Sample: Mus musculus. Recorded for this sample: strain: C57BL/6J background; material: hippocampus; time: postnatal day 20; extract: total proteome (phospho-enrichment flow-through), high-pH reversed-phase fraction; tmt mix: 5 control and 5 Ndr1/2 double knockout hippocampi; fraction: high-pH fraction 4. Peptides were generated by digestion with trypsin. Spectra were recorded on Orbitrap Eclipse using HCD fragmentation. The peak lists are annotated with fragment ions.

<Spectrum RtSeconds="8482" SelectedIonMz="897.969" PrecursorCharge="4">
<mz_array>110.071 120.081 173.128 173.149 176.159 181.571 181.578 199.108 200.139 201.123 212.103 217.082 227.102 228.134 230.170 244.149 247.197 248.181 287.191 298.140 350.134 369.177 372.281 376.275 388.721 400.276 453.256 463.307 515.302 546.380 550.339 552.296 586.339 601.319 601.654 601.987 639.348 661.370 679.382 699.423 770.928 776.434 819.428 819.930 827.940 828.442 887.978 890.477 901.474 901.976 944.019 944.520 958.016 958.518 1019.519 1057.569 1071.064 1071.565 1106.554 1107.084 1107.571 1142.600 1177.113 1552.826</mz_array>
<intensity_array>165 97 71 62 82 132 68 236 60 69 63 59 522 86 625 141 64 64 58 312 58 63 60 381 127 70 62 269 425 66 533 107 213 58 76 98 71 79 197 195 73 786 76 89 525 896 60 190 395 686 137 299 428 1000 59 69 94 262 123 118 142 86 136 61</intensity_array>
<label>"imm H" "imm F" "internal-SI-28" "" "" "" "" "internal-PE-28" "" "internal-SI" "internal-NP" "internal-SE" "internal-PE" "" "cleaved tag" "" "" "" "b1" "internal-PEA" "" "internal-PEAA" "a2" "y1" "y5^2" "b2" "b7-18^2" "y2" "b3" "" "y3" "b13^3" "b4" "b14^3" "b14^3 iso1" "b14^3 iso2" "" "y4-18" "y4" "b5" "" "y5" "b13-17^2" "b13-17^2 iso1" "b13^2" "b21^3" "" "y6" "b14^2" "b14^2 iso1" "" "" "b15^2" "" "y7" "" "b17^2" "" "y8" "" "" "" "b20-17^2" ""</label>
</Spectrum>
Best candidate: [TMT6plex]-GIDAIHSIFRAEDFLPEAASLSENPESSK[TMT6plex] (prob. 99%)
Mods: a TMT 6/10/11-plex tag on the N-terminus and a TMT 6/10/11-plex tag on K29; Calculated mass: 3587.8513 Da; Matched intensity: 75%; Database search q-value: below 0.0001; Species: Mus musculus; Order not shown by the fragments: H6-D13, P16-E17, A18-L21